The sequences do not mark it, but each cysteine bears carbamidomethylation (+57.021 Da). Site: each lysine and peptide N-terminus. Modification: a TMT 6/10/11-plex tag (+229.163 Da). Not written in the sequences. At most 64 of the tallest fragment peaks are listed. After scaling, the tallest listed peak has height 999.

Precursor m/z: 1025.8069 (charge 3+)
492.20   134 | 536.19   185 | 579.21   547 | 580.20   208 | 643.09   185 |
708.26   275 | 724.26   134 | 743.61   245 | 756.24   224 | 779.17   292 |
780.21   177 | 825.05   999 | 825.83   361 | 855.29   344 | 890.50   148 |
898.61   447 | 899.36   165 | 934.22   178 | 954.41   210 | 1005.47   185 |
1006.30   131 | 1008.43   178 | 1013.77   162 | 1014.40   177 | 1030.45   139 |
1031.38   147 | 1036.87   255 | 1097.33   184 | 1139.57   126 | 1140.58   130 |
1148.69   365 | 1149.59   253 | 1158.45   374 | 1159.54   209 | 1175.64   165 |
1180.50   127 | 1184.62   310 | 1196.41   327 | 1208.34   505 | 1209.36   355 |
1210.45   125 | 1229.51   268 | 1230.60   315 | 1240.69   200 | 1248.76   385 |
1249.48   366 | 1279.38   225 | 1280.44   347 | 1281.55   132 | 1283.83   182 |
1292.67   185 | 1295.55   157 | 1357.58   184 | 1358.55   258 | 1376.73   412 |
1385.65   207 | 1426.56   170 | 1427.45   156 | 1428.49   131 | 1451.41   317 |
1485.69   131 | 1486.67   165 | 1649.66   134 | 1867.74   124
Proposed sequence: QDLEDSLQAQQYFADANEAESWMR selected as M+1
Posterior probability: 60%
Other candidates: Q[+0.9840]DLEDSLQAQQYFADANEAESWMR, probability 20%; QDLEDSLQ[+0.9840]AQQYFADANEAESWMR, probability 5%
Ion assignments (first sequence):
492.20,y3
579.21,y4
708.26,y5
779.17,y6
1208.34,y10
1279.38,y11
1426.56,y12
1180.50,y20++
1030.45,b7
1158.45,b8
1229.51,b9
1357.58,b10
1485.69,b11
825.05,b12++
898.61,b13++
934.22,b14++
1148.69,b18++
1248.76,b20++
899.36,b6-H2O
1139.57,b18-H2O++
580.20,y4 isotope
780.21,y6 isotope
1159.54,b8 isotope
1209.36,y10 isotope
1427.45,y12 isotope

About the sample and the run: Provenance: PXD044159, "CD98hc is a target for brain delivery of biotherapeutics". Organism(s): Homo sapiens. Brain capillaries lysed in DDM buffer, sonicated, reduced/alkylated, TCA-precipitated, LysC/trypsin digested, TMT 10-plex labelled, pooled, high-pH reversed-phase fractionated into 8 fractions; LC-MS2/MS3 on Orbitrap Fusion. enzyme=trypsin. Note that the data were acquired on Orbitrap Fusion with CID fragmentation. Low-resolution MS/MS; allow 0.5 m/z on fragment masses.